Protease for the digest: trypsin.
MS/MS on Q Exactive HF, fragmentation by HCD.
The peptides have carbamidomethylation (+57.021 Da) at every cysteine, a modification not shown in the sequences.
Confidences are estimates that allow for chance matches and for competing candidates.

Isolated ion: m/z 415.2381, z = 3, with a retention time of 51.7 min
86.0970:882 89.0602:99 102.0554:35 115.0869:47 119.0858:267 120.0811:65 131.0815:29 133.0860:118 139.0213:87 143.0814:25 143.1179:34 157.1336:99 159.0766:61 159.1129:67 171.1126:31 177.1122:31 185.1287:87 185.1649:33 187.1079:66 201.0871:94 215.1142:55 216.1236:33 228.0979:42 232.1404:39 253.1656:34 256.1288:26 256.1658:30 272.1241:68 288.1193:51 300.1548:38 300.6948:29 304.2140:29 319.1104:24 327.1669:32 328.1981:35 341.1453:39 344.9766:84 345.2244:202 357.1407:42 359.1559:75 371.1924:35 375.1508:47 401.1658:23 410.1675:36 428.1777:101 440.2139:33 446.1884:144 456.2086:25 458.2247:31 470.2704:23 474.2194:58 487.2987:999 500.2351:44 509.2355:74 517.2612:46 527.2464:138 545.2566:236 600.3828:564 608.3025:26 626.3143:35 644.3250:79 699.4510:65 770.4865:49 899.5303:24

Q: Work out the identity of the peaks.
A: imm L/I 86.10, imm E 102.06, int AA-28 115.09, int SA-28 131.08, int AA 143.08, int AV-28 143.12, int LA-28 157.13, int SA 159.08, a2 159.11, int AV 171.11, int LA 185.13, b2 187.11, int AE 201.09, y2-17 215.11, y2 232.14, b3-18 256.13, int LAA 256.17, int AEA 272.12, int SAE 288.12, int EAV 300.15, y6^2+ 300.69, b4-18 327.17, y3-17 328.20, y3 345.22, int SAEA 359.16, int AEAV 371.19, int SSAE 375.15, b5-18 456.21, y5-17 470.27, b5 474.22, y5 487.30, a6 517.26, b6-18 527.25, b6 545.26, y6 600.38, b7-18 626.31, b7 644.33, y7 699.45, y8 770.49, y9 899.53

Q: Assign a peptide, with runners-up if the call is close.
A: VSSAEAVLAALRG [near certain]

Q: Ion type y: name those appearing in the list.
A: y2, y3, y5, y6, y7, y8 and y9.

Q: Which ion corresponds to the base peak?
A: mz=487.2987; ion=y5; description=the last 5 residues (AALRG), charge 1+

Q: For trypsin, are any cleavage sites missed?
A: The missed-cleavage count is 1, with no cut after R12.

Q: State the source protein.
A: Glutathione-dependent peroxiredoxin (H16_A3267, Q0K6N0), residues 156 to 168.